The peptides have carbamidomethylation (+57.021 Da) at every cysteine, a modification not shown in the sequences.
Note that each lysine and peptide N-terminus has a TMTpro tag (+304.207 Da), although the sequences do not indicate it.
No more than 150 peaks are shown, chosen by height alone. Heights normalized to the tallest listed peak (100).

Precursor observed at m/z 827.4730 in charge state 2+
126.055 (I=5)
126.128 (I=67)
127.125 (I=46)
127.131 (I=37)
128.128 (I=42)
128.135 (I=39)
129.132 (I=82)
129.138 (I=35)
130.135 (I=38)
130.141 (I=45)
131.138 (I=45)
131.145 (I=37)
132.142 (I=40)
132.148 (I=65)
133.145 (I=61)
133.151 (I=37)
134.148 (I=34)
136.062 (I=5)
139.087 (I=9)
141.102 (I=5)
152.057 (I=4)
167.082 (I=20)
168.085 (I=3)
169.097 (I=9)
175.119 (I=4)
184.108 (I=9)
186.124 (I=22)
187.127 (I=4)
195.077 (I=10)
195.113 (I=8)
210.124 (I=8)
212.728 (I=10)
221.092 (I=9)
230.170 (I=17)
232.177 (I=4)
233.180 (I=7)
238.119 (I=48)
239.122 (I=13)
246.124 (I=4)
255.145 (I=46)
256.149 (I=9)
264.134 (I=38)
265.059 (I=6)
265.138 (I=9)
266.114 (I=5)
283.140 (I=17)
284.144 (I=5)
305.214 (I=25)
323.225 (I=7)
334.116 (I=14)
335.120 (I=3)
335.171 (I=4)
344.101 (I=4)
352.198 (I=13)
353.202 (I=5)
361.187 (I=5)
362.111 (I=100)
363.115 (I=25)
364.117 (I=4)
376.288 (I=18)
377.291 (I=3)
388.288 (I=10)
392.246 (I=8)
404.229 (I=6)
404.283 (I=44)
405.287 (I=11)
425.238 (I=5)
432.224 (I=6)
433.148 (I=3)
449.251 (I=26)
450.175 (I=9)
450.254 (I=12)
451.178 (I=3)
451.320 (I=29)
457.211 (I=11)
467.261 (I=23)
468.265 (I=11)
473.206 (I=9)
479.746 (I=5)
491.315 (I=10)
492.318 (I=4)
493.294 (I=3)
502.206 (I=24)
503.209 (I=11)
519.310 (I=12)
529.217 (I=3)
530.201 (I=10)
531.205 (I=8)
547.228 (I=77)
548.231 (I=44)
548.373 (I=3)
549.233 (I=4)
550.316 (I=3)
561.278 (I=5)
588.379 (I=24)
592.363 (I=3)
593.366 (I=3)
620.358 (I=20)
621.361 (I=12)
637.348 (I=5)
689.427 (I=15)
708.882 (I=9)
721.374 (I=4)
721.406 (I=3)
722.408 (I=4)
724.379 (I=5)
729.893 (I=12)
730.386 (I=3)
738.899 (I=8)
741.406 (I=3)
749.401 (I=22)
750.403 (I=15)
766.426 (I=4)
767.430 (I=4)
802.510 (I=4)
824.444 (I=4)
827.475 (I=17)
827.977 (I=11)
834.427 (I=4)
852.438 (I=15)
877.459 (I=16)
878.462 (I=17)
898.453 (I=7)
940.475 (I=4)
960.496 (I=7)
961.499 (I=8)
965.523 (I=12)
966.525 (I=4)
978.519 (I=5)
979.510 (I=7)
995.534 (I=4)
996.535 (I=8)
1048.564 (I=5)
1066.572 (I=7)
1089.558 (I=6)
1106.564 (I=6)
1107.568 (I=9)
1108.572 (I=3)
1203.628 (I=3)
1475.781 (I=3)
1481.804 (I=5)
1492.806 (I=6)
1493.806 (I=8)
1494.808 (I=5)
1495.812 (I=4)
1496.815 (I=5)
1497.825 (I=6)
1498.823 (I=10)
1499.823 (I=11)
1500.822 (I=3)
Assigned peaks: 126.128 = reporter, 127.125 = reporter, 127.131 = reporter, 128.128 = reporter, 128.135 = reporter, 129.132 = reporter, 129.138 = reporter, 130.135 = reporter, 130.141 = reporter, 131.138 = reporter, 131.145 = reporter, 132.142 = reporter, 132.148 = reporter, 133.145 = reporter, 133.151 = reporter, 134.148 = reporter, 305.214 = tag ion, 392.246 = b1, 451.320 = y1, 493.294 = b2, 550.316 = b3, 588.379 = y2, 637.348 = b4, 689.427 = y3, 724.379 = b5, 802.510 = y4, 824.444 = a6, 827.475 = parent^2, 827.977 = parent^2 isotope, 834.427 = b6-18, 852.438 = b6, 965.523 = b7, 966.525 = b7 isotope, 1048.564 = b8-18, 1066.572 = b8, 1203.628 = b9
Best candidate: STGSSQLTHK - 0.90
Theoretical neutral mass: 1652.9343 Da; Share of listed intensity explained: 42%; Bonds covered: 9 of 9; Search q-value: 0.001; Source protein: Tyrosine-protein kinase BAZ1B (Baz1b, Q9Z277); Protein positions: 54-63; Neutral mass: 1652.931 Da

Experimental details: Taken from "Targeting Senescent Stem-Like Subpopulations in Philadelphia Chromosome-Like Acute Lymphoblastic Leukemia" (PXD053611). Sampled organism(s): Mus musculus. Experimental condition: run type: fraction series; material: leukemia cells from xenograft; health: CRLF2-rearranged Ph-like B-cell acute lymphoblastic leukemia; treatment: ruxolitinib in vivo; extract: TiO2 phosphopeptide enrichment; mixed channels: ruxolitinib 0, 3, 7, 28, 56 days in two xenograft models; fraction: 19. Proteins were cut into peptides with trypsin. Instrument: Q Exactive HF; fragmentation: HCD.